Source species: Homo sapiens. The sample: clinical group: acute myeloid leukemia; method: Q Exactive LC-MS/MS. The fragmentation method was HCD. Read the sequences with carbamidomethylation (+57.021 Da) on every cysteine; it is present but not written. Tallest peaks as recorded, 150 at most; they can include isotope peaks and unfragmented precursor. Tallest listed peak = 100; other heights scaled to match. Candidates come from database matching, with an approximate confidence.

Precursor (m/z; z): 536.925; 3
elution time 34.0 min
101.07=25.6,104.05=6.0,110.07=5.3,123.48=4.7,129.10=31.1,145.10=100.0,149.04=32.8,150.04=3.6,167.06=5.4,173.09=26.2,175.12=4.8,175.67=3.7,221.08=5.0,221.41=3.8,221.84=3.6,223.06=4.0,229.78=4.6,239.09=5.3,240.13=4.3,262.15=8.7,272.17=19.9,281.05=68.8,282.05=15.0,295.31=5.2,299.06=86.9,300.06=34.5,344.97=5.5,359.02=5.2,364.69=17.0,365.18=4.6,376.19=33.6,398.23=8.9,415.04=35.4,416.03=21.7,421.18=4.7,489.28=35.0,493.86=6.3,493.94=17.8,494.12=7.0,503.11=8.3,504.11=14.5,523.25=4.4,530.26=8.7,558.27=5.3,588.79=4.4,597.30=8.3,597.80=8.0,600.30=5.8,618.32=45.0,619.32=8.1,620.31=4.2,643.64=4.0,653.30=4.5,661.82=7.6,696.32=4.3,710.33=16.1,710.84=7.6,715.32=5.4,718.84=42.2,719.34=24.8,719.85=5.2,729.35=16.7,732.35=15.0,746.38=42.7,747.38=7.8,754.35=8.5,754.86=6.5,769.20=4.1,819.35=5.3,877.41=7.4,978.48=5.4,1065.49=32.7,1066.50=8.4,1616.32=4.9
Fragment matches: 175.12 y1 +R, 262.15 y2 +S, 376.19 y3 +N, 489.28 y4 +L, 618.32 y5 +E, 746.38 y6 +Q, 877.41 y7 +M, 978.48 y8 +T, 1065.49 y9 +S, 597.30 y10 2+ +K, 661.82 y11 2+ +E, 718.84 y12 2+ +N, 754.35 y13 2+ +A, 173.09 b2 +TA, 732.35 b7, 600.30 y5-H2O, 729.35 y6-NH3, 364.69 y6-H2O 2+, 588.79 y10-NH3 2+, 653.30 y11-NH3 2+, 710.33 y12-NH3 2+, 715.32 b7-NH3, 145.10 a2, 101.07 Imm-Q, 104.05 Imm-M, 365.18 y6-H2O 2+ isotope, 597.80 y10 2+ isotope, 719.34 y12 2+ isotope, 747.38 y6 isotope, 754.86 y13 2+ isotope, 1066.50 y9 isotope
Top candidate: TANEKSTMQELNSR [99%]
Matched intensity: 52% | Cleavages seen: 13 of 13